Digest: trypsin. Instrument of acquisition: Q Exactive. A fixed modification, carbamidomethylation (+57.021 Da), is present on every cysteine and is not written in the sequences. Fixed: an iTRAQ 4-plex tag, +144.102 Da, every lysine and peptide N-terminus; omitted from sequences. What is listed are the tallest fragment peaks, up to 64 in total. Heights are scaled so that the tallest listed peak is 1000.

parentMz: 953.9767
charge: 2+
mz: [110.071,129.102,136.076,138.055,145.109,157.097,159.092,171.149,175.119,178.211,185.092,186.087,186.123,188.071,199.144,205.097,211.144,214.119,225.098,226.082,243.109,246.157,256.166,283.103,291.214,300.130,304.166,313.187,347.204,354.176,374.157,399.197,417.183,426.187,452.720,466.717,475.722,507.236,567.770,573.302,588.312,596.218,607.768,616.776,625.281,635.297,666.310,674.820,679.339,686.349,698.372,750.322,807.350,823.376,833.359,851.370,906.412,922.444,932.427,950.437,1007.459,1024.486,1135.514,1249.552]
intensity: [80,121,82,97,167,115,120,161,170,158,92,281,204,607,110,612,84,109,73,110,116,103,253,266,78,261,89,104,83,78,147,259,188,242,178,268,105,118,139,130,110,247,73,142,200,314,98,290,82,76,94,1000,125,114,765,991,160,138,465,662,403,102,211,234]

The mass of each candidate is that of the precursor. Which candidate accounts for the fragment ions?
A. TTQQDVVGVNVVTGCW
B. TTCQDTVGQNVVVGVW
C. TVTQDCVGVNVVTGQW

The peptide is TTCQDTVGQNVVVGVW (B). b and y ions with a match: 3 for A, 12 for B and 2 for C.

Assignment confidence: high
Fragment annotation: 129.102 -> VG-CO internal, 145.109 -> tag ion, 157.097 -> VG internal, 159.092 -> imm W, 171.149 -> VV-CO internal, 186.087 -> GQ internal, 186.123 -> NV-CO internal, 199.144 -> VV internal, 205.097 -> y1+, 214.119 -> NV internal, 243.109 -> QN internal, 246.157 -> b1+, 256.166 -> VVG internal, 300.130 -> GQN internal, 304.166 -> y2+, 313.187 -> NVV internal, 347.204 -> b2+, 399.197 -> VGQN internal, 507.236 -> b3+, 635.297 -> b4+, 750.322 -> b5+, 823.376 -> a6+, 833.359 -> b6-H2O+, 851.370 -> b6+, 922.444 -> a7+, 932.427 -> b7-H2O+, 950.437 -> b7+, 1007.459 -> b8+, 1135.514 -> b9+, 1249.552 -> b10+